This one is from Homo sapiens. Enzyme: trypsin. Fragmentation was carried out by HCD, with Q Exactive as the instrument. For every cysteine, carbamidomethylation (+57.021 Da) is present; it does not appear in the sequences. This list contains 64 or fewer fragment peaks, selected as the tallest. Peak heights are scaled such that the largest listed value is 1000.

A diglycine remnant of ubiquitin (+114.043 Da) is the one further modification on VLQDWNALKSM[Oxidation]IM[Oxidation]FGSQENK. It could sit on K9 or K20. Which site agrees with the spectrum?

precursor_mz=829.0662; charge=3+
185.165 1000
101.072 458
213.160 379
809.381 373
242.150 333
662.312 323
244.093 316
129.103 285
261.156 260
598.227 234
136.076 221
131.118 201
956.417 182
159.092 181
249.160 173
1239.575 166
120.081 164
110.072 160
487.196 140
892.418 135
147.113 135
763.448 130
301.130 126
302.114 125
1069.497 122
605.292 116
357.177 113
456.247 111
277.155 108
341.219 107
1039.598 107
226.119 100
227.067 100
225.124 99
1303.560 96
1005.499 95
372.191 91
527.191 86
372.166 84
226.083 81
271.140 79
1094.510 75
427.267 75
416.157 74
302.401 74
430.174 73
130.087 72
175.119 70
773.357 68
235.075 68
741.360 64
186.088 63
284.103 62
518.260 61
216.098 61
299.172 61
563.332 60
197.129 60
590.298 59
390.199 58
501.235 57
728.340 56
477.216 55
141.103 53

The fragment evidence, y1 at 147.113, y6 at 662.312 and y8 at 956.417, agrees with K9 but not with K20. K9 bears the modification, and the peptide is VLQDWNALK[GG]SM[Oxidation]IM[Oxidation]FGSQENK.

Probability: 0.99
Matched peaks: 101.072 [immonium Q], 120.081 [immonium F], 129.103 [y1-H2O], 130.087 [y1-NH3], 147.113 [y1], 159.092 [immonium W], 185.165 [a2], 186.088 [int NA], 213.160 [b2], 216.098 [int SQ], 235.075 [int SM[Oxidation]], 242.150 [int LQ], 244.093 [int QD], 261.156 [y2], 299.172 [int NAL], 301.130 [int WN], 302.114 [int DW], 341.219 [b3], 357.177 [int LQD], 372.166 [int WNA], 372.191 [y3-H2O], 390.199 [y3], 416.157 [int DWN], 427.267 [int ALK[GG]], 430.174 [int QDW], 456.247 [b4], 477.216 [int K[GG]SM[Oxidation]], 487.196 [int DWNA], 501.235 [y4-NH3], 518.260 [y4], 590.298 [int LK[GG]SM[Oxidation]], 605.292 [y5], 662.312 [y6], 741.360 [y12-CH4SO 2+], 773.357 [y12 2+], 809.381 [y7], 892.418 [y8-CH4SO], 956.417 [y8], 1005.499 [y9-CH4SO], 1069.497 [y9], 1239.575 [y11-CH4SO], 1303.560 [y11]